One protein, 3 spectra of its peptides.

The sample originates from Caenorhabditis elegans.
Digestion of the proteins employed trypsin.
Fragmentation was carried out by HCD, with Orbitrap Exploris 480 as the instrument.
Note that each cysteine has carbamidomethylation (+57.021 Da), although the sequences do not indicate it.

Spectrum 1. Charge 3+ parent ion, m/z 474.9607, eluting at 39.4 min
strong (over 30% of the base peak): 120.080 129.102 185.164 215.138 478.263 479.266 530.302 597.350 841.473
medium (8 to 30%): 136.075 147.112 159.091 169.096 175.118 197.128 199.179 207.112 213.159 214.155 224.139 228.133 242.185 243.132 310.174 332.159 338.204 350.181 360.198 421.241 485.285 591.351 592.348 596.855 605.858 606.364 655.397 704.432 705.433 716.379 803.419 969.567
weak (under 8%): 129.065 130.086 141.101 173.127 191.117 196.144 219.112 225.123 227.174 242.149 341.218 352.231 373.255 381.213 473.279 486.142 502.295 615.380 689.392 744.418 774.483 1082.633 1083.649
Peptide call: IVQLKPELEVVR (prob. 99%)
Matched peaks: y1 (175.118) | a2 (185.164) | b2 (213.159) | b3 (341.218) | y3 (373.255) | y7 2+ (421.241) | y8 2+ (485.285) | y4 (502.295) | y10-H2O 2+ (596.855) | y10-NH3 2+ (597.350) | y10 2+ (605.858) | y10 2+ iso1 (606.364) | y5 (615.380) | y11 2+ (655.397) | y6 (744.418) | y7 (841.473) | y8 (969.567)

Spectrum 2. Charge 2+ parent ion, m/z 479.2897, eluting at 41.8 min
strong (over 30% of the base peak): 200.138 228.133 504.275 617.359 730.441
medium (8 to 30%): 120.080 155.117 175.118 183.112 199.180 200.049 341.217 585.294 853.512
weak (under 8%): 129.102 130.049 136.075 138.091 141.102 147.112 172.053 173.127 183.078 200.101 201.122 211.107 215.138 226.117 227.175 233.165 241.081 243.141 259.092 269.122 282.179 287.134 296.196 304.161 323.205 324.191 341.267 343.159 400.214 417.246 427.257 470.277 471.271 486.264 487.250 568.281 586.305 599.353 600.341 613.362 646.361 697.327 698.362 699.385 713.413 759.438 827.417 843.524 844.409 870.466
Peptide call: NLILSIER (prob. 99%)
Matched peaks: internal LS-CO (173.127) | y1 (175.118) | internal LS-H2O (183.112) | internal LI-CO (199.180) | a2 (200.138) | internal LS (201.122) | b2-NH3 (211.107) | internal LI (227.175) | b2 (228.133) | y2-NH3 (287.134) | y2 (304.161) | b3-H2O (323.205) | b3-NH3 (324.191) | b3 (341.217) | y3-NH3 (400.214) | y3 (417.246) | y4-H2O (486.264) | y4-NH3 (487.250) | y4 (504.275) | y5-H2O (599.353) | y5 (617.359) | y6-NH3 (713.413) | y6 (730.441) | y7 (843.524)

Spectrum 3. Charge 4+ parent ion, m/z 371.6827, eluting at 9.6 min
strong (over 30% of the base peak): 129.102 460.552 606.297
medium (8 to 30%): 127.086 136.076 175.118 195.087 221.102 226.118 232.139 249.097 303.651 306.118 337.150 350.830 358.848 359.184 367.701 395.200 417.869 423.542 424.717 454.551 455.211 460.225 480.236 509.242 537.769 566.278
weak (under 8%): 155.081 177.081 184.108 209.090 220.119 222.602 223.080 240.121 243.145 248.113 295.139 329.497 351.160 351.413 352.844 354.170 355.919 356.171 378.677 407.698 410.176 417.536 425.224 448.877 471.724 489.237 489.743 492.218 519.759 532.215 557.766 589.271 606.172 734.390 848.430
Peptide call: SQHGPENKPNYGR (prob. 99%)
Matched peaks: internal GP-CO (127.086) | imm(Y) (136.076) | internal GP (155.081) | y1 (175.118) | b3 2+ (177.081) | internal HG (195.087) | y2 (232.139) | internal NK (243.145) | y5-NH3 2+ (295.139) | y5 2+ (303.651) | y9 3+ (358.848) | y6-NH3 2+ (359.184) | y6 2+ (367.701) | y3 (395.200) | b4 (410.176) | y11 3+ (423.542) | y7 2+ (424.717) | y8-H2O 2+ (480.236) | y8 2+ (489.237) | y4-NH3 (492.218) | y4 (509.242) | y9 2+ (537.769) | y10-NH3 2+ (557.766) | y10 2+ (566.278) | y5-NH3 (589.271) | y5 (606.297) | y6 (734.390) | y7 (848.430)

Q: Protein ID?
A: Nuclear pore complex protein 14 (npp-14, Q17602).

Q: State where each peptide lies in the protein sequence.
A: IVQLKPELEVVR (226-237), SQHGPENKPNYGR (238-250), NLILSIER (603-610).

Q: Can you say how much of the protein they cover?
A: The covered part amounts to 33 of 1390 residues (2%).